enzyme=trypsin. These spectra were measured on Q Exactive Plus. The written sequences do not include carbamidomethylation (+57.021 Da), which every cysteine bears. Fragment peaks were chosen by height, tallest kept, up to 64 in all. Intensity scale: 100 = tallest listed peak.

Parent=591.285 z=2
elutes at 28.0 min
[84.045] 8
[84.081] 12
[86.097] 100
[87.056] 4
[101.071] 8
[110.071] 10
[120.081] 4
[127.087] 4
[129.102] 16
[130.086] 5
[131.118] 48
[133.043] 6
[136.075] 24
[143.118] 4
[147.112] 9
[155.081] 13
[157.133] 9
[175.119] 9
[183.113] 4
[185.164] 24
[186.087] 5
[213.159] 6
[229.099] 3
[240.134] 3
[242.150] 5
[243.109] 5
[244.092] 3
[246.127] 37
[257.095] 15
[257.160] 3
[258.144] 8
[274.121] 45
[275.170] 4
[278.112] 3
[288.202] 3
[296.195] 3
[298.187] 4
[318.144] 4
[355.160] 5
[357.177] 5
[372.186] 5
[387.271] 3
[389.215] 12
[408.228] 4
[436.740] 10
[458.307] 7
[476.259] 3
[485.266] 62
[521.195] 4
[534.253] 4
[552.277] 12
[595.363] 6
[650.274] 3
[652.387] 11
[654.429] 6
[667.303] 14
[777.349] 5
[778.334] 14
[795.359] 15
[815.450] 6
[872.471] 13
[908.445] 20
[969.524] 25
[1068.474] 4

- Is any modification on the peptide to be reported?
  Modifications to report: none.

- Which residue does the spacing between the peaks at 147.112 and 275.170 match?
  Delta = 128.058; match: glutamine (Q) (residue mass 128.059).

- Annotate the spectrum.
  147.112	y1 +K
275.170	y2 +Q
389.215	y3 +N
552.277	y4 +Y
667.303	y5 +D
795.359	y6 +Q
908.445	y7 +I
1068.474	y8 +C
274.121	b2 +LC
129.102	y1-18
130.086	y1-17
257.160	y2-18
258.144	y2-17
372.186	y3-17
650.274	y5-17
777.349	y6-18
778.334	y6-17
246.127	a2
242.150	internal-IQ
243.109	internal-NQ
244.092	internal-QD
278.112	internal-YN
357.177	internal-IQD
521.195	internal-QDYN
84.045	imm Q-17
84.081	imm K-17
86.097	imm L/I
87.056	imm N
101.071	imm Q
133.043	imm C(cam)
136.075	imm Y

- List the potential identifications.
  LCIQDYNQK 99%

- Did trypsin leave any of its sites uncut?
  None were missed.

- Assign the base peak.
  mz=86.097; ion=imm L/I; description=the immonium ion of leucine or isoleucine

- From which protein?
  Uncharacterized protein (PTTT1_LOCUS32942, A0A8J9T9E1), residues 224 to 232.

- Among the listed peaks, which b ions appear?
  b2.